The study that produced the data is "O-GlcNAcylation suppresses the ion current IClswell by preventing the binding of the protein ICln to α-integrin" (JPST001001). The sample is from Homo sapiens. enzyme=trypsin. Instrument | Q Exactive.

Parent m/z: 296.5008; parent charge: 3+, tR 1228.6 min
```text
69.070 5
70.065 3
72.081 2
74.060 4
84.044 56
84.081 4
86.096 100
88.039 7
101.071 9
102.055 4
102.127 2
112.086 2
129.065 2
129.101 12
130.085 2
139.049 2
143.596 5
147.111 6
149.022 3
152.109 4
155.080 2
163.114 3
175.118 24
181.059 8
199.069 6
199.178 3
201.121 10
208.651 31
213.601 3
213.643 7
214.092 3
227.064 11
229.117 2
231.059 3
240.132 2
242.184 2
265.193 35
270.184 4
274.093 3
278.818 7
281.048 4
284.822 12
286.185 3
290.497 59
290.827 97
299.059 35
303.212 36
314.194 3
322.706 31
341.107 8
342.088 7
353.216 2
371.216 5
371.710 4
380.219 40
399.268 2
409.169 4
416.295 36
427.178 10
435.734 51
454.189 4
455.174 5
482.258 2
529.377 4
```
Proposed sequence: QDDILKR (99%)
Molecular formula: C37H66N12O13; Calculated monoisotopic mass: 886.4872 Da; Explained intensity: 75%; Bonds covered: 6 of 6; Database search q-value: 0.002; Protein: Aminoacyl tRNA synthase complex-interacting multifunctional protein 2 (AIMP2, Q13155); Position in protein: 59-65; Stretches of unproven order: none
What each peak is: 84.044 -> imm(Q-NH3); 84.081 -> imm(K-NH3); 86.096 -> imm(L/I); 88.039 -> imm(D); 101.071 -> a1; 112.086 -> imm(R-NH3); 143.596 -> y2-NH3++; 152.109 -> y2++; 175.118 -> y1; 201.121 -> internal DI-CO; 208.651 -> y3++; 227.064 -> b2-NH3; 229.117 -> internal DI; 231.059 -> internal DD; 242.184 -> internal LK; 265.193 -> y4++; 286.185 -> y2-NH3; 290.497 -> p-H2O+++; 290.827 -> p-NH3+++; 303.212 -> y2; 314.194 -> y5-NH3++; 322.706 -> y5++; 341.107 -> b3-H2O; 342.088 -> b3-NH3; 371.216 -> y6-H2O++; 380.219 -> y6++; 399.268 -> y3-NH3; 416.295 -> y3; 454.189 -> b4-H2O; 455.174 -> b4-NH3; 529.377 -> y4